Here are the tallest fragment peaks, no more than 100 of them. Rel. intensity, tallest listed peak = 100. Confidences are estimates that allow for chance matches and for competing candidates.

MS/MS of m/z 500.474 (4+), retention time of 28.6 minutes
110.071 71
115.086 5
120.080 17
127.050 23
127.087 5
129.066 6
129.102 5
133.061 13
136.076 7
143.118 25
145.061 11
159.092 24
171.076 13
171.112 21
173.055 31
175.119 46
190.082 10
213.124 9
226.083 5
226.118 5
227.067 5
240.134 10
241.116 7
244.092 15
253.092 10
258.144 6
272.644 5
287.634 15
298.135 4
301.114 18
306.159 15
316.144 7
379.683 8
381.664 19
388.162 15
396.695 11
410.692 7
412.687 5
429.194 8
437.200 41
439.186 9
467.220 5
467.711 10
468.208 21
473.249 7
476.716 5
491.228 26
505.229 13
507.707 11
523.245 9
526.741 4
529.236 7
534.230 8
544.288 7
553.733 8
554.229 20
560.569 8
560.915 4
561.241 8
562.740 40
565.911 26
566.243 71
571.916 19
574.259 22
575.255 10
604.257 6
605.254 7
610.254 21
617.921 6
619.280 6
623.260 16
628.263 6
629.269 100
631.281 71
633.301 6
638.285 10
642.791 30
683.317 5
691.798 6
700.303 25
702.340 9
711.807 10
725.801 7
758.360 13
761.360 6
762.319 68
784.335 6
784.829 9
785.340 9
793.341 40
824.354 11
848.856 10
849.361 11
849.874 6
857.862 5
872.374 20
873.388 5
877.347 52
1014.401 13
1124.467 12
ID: IGDQWDK(+14.02)QHDMGHMMR
Probability: 0.85
PTMs: methylation on K7
Elemental formula: C83H127N27O25S3
Bonds covered: 14 of 15
Neutral mass: 1997.867 Da
Labelled peaks: imm H = 110.071 | a(2) = 143.118 | int GD-CO = 145.061 | imm W = 159.092 | b(2) = 171.112 | int GD = 173.055 | y(1) = 175.119 | int DQ = 244.092 | int HD = 253.092 | a(3) = 258.144 | y(4)++ = 287.634 | int GDQ = 301.114 | y(2) = 306.159 | y(5)++ = 316.144 | y(6)++ = 381.664 | y(3) = 437.200 | y(8)++ = 507.707 | y(12)+++ = 529.236 | y(13)+++ = 571.916 | y(4) = 574.259 | y(14)+++ = 610.254 | b(10)++ = 619.280 | y(15)+++ = 629.269 | y(5) = 631.281 | y(10)++ = 642.791 | y(11)-NH3++ = 691.798 | y(11)++ = 700.303 | y(6) = 762.319 | y(12)-H2O++ = 784.335 | y(12)-NH3++ = 784.829 | y(12)++ = 793.341 | y(13)-NH3++ = 848.856 | y(13)-NH3++ isotope = 849.361 | y(7) = 877.347 | y(8) = 1014.401 | y(9)-H2O = 1124.467

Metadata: The sample comes from Homo sapiens. Experimental condition: material: intervertebral disc; clinical group: degenerative disc disease. The protease used was trypsin. Acquisition: HCD on Q Exactive HF.